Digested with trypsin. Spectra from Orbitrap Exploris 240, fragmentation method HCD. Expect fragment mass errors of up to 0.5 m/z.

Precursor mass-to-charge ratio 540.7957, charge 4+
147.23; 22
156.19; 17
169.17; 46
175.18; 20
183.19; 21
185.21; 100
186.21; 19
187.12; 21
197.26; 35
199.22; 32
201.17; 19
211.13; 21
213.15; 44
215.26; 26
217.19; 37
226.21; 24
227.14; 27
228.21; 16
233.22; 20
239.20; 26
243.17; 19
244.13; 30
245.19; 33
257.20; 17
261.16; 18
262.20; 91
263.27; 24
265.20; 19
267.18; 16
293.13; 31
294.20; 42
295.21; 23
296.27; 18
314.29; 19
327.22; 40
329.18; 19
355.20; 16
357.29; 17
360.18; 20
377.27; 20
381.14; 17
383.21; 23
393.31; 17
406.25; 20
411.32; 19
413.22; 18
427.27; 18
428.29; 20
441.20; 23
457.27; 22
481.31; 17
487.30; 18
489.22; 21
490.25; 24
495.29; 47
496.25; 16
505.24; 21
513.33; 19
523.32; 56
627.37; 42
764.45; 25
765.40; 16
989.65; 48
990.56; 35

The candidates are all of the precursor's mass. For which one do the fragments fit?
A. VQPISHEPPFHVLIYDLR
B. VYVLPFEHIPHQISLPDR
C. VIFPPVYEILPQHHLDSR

C = VIFPPVYEILPQHHLDSR. Matches among the b and y ions: 3 for A, 6 for B and 14 for C.

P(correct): 0.99
Fragment assignments:
ion	m/z
y1 +R	175.18
y2 +S	262.20
y3 +D	377.27
y4 +L	490.25
y5 +H	627.37
y5++	314.29
y6 +H	764.45
y8 +PQ	989.65
y8++	495.29
y10+++ +IL	406.25
b2 +VI	213.15
b4 +FP	457.27
y2-NH3	245.19
a2	185.21
b3 or y3-NH3	360.18
y6 isotope	765.40
y8 isotope	990.56